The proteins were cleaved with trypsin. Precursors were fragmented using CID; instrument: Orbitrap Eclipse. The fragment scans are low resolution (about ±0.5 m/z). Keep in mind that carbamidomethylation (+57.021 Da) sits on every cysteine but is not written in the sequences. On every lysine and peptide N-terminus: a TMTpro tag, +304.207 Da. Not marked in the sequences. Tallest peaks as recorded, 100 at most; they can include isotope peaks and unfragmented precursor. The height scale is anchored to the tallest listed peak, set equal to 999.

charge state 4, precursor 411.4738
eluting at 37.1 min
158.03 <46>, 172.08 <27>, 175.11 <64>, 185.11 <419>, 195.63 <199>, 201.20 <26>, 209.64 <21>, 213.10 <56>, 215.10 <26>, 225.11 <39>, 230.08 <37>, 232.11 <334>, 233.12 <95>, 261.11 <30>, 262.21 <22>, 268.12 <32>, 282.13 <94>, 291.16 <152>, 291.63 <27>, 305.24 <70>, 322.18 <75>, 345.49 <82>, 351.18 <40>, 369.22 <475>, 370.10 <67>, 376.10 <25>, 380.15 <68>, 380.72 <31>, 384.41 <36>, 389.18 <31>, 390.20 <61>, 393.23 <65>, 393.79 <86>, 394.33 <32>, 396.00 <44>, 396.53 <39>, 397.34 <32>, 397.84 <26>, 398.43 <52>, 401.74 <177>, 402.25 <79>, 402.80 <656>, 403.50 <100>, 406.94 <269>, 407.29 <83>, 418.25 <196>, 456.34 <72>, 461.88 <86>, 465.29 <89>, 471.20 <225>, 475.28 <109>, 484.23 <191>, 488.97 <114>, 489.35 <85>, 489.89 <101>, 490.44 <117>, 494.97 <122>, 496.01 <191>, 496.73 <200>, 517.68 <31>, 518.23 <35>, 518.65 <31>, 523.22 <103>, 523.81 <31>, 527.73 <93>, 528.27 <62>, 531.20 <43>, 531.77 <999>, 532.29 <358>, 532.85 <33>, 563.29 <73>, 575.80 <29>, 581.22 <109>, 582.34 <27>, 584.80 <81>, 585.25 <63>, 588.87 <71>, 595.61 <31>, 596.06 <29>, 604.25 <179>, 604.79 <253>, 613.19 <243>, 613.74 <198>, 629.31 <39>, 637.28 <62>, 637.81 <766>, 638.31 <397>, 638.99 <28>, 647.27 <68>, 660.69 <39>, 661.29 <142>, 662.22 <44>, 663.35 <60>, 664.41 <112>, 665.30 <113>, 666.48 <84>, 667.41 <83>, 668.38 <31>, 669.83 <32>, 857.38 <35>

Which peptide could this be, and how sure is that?
IGNGRPYPDHGR
Assignment confidence: 99%

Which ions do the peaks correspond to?
* 175.11 = y1
* 232.11 = y2
* 369.22 = y3
* 185.11 = y3++
* 484.23 = y4
* 581.22 = y5
* 291.16 = y5++
* 527.73 = y9++
* 584.80 = y10++
* 613.19 = y11++
* 418.25 = b1
* 475.28 = b2
* 401.74 = b5++
* 531.77 = b7++
* 637.81 = b9++
* 490.44 = b11+++ or y8-H2O++
* 407.29 = p-H2O++++
* 370.10 = y3 13C
* 582.34 = y5 13C

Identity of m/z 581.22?
That peak, m/z 581.22, is y5: the last 5 residues (PDHGR), charge 1+.

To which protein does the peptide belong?
Type II toxin-antitoxin system VapB family antitoxin (J4032_35685, A0ABY3WTW7), residues 6 to 17; number of other genes with the same peptide: 1.